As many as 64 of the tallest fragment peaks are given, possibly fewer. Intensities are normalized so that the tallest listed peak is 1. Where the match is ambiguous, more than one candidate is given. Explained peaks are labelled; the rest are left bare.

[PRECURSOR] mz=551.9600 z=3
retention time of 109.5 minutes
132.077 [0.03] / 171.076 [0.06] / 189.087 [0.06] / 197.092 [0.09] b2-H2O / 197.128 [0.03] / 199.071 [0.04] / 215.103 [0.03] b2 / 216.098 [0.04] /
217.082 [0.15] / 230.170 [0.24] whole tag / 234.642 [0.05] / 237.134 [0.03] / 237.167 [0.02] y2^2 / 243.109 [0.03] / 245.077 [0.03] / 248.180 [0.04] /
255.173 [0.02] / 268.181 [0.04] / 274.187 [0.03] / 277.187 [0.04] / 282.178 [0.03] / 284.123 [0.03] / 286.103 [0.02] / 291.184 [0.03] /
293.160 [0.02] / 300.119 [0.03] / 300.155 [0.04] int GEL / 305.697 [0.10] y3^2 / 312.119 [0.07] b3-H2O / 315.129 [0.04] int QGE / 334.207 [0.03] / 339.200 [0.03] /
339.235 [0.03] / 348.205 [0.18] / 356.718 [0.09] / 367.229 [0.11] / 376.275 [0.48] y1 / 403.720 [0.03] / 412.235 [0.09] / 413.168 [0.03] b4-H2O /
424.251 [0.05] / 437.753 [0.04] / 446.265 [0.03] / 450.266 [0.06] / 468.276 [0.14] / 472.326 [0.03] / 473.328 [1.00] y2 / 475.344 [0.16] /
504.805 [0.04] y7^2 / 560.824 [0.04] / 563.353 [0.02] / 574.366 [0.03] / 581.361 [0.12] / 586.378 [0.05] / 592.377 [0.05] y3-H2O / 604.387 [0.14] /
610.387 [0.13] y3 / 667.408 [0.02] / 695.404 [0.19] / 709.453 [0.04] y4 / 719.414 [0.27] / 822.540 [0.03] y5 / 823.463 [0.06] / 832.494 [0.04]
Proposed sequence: (ac)-ATDTSQGELVHPK(tmt) (prob. 99%)
Elemental formula: C68[13C]4H117N18[15N]O25
Share of listed intensity explained: 45%
Bond coverage: 7 of 12
From protein: Heterochromatin protein 1-binding protein 3 (HP1BP3, Q5SSJ5)
Organism: Homo sapiens
Stretches of unproven order: A1-T2, D3-Q6, G7-E8
Probable second peptide in the scan: (tmt)-HTLNQIDEVK(tmt)/3 at m/z 552.32, with b2 468.276, y2 475.344, b3 581.361, y3 604.387, b4 695.404, y4 719.414, b5 823.463, y5 832.494

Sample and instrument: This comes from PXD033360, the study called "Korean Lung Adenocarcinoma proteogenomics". The sample comes from Homo sapiens. The sample: material: lung tissue; clinical group: never-smoker lung adenocarcinoma without EGFR or ALK alteration; extract: tryptic peptides, high-pH reversed-phase fraction, global proteome; fraction: 10. Proteins were cut into peptides with trypsin. Setup: Q Exactive, HCD.